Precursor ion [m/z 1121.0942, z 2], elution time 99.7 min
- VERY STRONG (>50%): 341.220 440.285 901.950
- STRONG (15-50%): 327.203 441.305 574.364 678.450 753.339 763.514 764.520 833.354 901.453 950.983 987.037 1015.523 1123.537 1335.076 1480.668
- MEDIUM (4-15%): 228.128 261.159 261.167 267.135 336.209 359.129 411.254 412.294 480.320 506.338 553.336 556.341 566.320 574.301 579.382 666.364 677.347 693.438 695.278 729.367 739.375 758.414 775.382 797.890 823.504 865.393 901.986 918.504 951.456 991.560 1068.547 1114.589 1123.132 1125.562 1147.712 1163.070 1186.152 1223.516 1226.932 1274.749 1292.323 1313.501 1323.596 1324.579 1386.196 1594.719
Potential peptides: {"LVQVPILGVVENFSTYFC[Carbamidomethyl]R": "highly likely"}
Mass error: +3.3 ppm
Intensity explained: 37%
Observed mass: 2240.174 Da
Fragment matches: 327.203 is int(VQV); 341.220 is b3; 412.294 is a4; 440.285 is b4; 480.320 is int(PILGV); 763.514 is b7; 833.354 is y6; 901.453 is y15 2+; 901.950 is y15 2+ isotope; 950.983 is y16 2+; 1147.712 is b11; 1223.516 is y9

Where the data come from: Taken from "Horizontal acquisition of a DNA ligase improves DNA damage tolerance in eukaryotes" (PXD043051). Taxonomy: Adineta vaga. Conditions of this sample: material: whole animal soluble protein extract. The enzyme used for digestion was trypsin. Which instrument? timsTOF Pro.